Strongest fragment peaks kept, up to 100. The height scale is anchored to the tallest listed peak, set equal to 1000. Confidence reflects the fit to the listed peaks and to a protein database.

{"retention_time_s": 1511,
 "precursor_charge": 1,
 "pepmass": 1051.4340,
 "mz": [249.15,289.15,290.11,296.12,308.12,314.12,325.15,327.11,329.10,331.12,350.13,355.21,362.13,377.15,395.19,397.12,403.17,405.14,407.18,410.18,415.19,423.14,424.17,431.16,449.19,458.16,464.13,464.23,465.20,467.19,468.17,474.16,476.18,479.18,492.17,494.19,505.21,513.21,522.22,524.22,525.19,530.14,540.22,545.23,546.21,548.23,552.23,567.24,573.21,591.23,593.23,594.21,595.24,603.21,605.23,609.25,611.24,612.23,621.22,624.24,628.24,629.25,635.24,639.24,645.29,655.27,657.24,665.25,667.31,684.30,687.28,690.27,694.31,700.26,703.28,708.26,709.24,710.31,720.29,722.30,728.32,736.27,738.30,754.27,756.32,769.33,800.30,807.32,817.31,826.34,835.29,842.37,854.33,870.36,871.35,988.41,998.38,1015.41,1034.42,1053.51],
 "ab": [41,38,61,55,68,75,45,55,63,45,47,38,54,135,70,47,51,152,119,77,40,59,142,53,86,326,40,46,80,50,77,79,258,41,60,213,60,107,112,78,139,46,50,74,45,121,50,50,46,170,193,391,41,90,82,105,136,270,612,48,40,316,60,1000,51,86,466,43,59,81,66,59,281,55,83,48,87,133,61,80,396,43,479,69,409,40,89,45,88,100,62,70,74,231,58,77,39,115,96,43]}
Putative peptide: SFDGSYVNY
Confidence: 0.99
Runners-up: none found
Theoretical neutral mass: 1050.4294 Da
Error: -2.6 ppm
Share of listed intensity explained: 38%
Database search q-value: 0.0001
Source protein: DNA-directed RNA polymerase II subunit RPB1 (POLR2A, P24928)
Measured neutral mass: 1050.427 Da
Order taken from the database: S1-D3
Peak annotations:
- 290.11: int. GSY-18
- 296.12: y2
- 308.12: int. GSY
- 350.13: b3
- 395.19: y3
- 423.14: int. DGSY
- 476.18: b5-18
- 494.19: b5
- 629.25: a6
- 639.24: b6-18
- 645.29: y5
- 657.24: b6
- 684.30: y6-18
- 728.32: a7
- 738.30: b7-18
- 756.32: b7
- 800.30: y7-17
- 842.37: a8
- 870.36: b8
- 1034.42: parent-17

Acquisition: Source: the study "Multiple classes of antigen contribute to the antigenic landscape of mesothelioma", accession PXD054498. Source organism: Homo sapiens. Experimental condition: material: pleural effusion cells; clinical group: epithelioid malignant pleural mesothelioma; extract: HLA class I peptides (W6/32 immunoprecipitation). Digestion enzyme: none used. Instrument | Bruker Daltonics timsTOF series.